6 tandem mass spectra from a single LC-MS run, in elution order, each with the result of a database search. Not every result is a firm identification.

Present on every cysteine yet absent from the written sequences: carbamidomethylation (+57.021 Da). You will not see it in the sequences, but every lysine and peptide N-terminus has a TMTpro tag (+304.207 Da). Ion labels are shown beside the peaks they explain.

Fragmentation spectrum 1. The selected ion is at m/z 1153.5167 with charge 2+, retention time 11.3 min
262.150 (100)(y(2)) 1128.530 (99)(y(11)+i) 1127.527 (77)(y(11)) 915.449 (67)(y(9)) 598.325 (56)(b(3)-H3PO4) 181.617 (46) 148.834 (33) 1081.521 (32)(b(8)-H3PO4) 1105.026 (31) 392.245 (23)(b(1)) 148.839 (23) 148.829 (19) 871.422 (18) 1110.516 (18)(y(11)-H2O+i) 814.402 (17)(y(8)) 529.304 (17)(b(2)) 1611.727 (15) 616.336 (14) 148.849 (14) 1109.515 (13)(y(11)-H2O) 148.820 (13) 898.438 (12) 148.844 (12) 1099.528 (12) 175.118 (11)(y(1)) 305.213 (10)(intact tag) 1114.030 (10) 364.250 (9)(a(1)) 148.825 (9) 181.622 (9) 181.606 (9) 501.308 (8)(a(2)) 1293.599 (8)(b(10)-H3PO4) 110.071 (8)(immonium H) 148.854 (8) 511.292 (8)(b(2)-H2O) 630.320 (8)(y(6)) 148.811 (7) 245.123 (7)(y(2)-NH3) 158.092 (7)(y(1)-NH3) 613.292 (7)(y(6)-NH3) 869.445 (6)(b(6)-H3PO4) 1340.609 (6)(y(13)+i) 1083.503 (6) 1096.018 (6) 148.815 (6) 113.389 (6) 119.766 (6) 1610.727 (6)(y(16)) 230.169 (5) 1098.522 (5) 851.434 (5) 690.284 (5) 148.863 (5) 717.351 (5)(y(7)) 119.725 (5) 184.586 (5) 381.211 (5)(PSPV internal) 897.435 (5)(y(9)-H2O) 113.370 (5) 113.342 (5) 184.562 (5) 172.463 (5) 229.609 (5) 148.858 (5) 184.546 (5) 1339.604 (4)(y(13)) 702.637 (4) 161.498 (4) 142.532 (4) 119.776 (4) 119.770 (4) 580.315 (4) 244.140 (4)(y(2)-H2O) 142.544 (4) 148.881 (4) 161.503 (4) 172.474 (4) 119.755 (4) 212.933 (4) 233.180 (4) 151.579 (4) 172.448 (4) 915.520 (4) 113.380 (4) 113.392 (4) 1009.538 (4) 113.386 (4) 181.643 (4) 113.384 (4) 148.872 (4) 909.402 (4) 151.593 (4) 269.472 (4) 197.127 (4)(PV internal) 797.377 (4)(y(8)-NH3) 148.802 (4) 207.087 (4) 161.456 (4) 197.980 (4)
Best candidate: SHS(ph)PSSPDPDTPSPVGDSR (toss-up); else SHSPSS(ph)PDPDTPSPVGDSR (long shot); else SHSPS(ph)SPDPDTPSPVGDSR (long shot)
The site of the modification is ambiguous.
Neutral mass: 2305.019 Da

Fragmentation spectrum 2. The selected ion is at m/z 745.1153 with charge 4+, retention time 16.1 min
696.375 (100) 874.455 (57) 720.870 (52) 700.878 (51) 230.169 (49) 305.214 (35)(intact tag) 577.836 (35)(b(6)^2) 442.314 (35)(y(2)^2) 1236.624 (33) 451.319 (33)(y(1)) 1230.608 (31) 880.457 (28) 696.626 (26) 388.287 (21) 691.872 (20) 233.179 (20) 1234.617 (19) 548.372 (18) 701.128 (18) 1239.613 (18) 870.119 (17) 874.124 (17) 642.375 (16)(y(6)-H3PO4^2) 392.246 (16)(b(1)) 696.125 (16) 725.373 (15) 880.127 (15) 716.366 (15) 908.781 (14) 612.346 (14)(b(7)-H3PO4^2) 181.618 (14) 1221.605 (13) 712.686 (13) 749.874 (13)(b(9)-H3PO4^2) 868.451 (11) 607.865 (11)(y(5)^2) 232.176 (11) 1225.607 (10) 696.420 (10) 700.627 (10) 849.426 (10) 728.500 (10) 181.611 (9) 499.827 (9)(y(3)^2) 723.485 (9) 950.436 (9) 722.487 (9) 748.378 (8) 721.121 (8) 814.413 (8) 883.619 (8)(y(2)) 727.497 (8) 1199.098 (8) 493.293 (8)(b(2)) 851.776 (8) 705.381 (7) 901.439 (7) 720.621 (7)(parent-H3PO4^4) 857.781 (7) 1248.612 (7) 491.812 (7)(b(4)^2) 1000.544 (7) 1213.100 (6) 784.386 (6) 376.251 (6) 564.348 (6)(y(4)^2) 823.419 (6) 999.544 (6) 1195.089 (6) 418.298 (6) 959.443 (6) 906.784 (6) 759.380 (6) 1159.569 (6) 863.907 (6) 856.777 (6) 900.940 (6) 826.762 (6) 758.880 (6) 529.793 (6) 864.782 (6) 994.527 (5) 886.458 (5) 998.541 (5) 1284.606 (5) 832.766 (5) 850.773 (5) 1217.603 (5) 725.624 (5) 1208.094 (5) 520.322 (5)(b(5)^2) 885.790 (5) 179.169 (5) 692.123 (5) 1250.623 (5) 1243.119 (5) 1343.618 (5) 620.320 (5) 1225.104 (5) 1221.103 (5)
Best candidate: STGKGDS(ph)CDS(ph)SEDKK (likely); else STGKGDS(ph)CDSS(ph)EDKK (long shot)
The site of the modification is ambiguous.
Neutral mass: 2976.432 Da

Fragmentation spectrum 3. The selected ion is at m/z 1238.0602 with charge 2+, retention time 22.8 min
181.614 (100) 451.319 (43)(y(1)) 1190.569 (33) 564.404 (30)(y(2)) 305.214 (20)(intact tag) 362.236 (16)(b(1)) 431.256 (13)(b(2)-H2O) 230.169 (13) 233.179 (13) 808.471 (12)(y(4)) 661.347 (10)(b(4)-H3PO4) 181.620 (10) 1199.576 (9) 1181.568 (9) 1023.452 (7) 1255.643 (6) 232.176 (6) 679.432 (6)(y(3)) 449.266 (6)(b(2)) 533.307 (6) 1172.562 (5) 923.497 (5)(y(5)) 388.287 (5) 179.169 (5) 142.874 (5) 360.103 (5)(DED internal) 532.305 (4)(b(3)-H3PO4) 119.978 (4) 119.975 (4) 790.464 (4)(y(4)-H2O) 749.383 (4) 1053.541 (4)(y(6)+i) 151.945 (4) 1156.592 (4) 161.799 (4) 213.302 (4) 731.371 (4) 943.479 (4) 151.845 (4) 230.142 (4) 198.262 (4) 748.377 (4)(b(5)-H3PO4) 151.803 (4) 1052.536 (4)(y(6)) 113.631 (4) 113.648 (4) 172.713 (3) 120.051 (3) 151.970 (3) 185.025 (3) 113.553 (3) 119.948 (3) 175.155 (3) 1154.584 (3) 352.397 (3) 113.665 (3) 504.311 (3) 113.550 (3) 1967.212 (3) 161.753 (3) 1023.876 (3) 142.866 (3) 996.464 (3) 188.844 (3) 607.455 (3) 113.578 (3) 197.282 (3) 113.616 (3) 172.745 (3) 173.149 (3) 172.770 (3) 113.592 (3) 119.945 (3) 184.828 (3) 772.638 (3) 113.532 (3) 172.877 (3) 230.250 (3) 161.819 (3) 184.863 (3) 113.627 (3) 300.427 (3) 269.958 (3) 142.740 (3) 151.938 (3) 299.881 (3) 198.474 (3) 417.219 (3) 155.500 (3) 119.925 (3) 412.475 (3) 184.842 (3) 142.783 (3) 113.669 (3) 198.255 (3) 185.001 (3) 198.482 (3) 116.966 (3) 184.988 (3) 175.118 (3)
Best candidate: GST(ph)ESCNTTTEDEDLK (toss-up); else GSTES(ph)CNTTTEDEDLK (long shot); else GS(ph)TESCNTTTEDEDLK (long shot); else GSTESCNT(ph)TTEDEDLK (long shot)
The site of the modification is ambiguous.
Neutral mass: 2474.106 Da

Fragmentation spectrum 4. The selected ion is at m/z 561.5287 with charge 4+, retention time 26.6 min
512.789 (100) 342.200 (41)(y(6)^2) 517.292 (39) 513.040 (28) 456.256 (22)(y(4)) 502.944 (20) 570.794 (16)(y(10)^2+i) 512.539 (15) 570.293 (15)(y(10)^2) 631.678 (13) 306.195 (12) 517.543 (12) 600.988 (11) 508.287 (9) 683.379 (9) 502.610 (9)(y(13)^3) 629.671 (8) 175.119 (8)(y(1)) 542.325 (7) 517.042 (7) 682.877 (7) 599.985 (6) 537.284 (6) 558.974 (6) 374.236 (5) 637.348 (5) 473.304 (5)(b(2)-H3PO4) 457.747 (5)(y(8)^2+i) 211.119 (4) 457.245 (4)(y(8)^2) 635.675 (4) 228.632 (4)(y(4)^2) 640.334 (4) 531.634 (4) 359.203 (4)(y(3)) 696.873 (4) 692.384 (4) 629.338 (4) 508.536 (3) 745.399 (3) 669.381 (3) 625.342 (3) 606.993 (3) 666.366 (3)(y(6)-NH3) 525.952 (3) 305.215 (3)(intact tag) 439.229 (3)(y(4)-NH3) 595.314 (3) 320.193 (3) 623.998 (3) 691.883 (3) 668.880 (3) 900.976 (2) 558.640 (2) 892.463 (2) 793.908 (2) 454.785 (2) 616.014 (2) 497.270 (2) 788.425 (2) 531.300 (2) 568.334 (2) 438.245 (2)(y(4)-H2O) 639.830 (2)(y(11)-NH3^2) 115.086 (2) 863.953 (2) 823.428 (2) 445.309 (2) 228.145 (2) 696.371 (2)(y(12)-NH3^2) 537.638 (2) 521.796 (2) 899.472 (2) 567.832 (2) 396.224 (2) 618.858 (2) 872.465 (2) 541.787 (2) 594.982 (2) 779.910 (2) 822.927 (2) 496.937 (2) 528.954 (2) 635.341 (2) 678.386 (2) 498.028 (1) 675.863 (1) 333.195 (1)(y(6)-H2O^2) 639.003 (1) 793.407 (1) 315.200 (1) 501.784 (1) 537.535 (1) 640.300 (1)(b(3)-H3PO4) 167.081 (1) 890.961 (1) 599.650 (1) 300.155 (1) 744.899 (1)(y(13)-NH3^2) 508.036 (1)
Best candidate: S(ph)VS(ph)PLRPETEARPPSR (near certain)
Mods: phosphorylation on S1 and phosphorylation on S3
Elemental formula: C83[13C]7H154N26[15N]2O34P2
Intensity explained: 25%
Bond coverage: 7 of 15
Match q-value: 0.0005
Neutral mass: 2242.086 Da
Residues whose order the peaks leave open: S1-S3, P4-R6, P7-E8, T9-E10, A11-R12, P14-S15

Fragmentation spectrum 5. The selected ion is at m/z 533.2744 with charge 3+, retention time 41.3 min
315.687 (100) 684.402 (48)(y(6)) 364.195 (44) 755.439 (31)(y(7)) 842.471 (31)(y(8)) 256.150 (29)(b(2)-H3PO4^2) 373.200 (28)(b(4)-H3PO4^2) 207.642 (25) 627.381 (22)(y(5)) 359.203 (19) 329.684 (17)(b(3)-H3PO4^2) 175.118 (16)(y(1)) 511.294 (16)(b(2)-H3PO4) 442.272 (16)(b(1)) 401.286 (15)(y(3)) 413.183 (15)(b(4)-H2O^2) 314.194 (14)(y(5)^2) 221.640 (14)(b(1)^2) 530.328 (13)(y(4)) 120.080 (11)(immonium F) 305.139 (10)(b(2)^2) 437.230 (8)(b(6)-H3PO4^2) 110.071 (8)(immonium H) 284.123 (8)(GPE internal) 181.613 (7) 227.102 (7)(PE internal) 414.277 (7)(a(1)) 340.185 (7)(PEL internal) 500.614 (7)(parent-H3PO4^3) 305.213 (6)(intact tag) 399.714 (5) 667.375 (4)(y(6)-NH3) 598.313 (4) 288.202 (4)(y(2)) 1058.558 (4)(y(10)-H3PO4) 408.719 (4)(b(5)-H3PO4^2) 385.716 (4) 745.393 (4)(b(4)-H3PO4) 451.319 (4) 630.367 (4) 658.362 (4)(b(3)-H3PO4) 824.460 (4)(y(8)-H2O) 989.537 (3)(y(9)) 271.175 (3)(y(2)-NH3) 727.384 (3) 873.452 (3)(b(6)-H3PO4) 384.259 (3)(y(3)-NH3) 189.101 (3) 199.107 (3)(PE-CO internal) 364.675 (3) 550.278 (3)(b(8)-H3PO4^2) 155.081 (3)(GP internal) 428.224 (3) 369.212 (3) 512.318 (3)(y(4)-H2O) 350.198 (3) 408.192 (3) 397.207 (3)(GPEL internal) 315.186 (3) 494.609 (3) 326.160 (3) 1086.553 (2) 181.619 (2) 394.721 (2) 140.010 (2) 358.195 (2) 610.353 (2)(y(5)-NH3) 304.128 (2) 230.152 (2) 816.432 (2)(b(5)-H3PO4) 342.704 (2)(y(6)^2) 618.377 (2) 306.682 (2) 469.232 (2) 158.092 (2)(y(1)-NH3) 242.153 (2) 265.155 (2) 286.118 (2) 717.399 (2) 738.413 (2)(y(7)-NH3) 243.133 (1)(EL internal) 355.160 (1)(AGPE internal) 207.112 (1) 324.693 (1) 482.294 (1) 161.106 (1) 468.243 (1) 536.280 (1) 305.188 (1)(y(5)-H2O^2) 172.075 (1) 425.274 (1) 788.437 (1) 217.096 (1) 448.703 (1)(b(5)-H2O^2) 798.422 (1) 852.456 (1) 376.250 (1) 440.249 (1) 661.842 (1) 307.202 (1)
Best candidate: HS(ph)FSAGPELLR (near certain)
Mods: phosphorylation on S2
Elemental formula: C62[13C]7H110N17[15N]2O22P
Intensity explained: 62%
Bond coverage: 10 of 10
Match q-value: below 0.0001
Neutral mass: 1596.801 Da
Residues whose order the peaks leave open: none

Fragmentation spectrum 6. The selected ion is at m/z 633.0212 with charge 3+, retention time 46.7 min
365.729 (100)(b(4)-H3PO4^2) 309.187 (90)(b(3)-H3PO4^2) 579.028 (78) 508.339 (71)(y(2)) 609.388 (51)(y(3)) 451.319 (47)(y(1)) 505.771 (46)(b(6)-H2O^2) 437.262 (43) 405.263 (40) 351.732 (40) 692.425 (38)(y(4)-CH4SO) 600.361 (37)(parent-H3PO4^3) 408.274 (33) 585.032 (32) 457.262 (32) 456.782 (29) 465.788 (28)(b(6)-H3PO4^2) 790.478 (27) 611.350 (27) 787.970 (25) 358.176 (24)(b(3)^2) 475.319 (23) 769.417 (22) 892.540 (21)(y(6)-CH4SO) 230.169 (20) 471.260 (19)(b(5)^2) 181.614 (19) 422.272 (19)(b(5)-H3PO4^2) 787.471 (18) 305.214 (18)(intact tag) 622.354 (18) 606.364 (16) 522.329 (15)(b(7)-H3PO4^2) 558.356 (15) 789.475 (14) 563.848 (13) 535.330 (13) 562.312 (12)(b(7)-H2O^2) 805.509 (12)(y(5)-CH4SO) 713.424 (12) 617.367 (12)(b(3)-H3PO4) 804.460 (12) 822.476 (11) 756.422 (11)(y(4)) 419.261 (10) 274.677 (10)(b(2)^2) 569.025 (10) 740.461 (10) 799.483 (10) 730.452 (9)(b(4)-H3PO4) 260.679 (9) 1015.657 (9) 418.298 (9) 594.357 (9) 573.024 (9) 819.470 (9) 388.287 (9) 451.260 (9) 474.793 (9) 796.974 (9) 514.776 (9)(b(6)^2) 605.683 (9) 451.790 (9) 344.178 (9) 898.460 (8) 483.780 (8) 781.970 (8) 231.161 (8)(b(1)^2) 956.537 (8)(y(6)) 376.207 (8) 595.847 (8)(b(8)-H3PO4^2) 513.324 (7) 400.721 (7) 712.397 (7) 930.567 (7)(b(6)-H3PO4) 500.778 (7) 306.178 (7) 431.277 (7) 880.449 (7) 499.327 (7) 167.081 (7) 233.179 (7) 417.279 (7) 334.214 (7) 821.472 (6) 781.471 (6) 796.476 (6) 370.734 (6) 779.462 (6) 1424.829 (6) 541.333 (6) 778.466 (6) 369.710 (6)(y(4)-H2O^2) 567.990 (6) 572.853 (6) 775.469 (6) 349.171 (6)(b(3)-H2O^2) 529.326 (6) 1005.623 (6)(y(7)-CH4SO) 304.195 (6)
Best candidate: RSS(ph)LLSLM(ox)TGK (very likely)
Mods: phosphorylation on S3 and oxidation on M8
Elemental formula: C66[13C]14H144N17[15N]4O26PS
Intensity explained: 43%
Bond coverage: 9 of 10
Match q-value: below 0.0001
Neutral mass: 1896.042 Da
Residues whose order the peaks leave open: none

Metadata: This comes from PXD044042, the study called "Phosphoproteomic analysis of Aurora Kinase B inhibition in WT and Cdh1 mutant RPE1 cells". Sample species: Homo sapiens. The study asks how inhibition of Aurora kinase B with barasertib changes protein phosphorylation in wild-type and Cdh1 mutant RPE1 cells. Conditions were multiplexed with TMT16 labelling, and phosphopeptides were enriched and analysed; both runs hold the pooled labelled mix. The sample: strain: RPE1; material: cells; tmt mix: wild type and Cdh1 mutant, barasertib and untreated. Proteins were subjected to digestion with trypsin. These are HCD spectra acquired on Orbitrap Eclipse.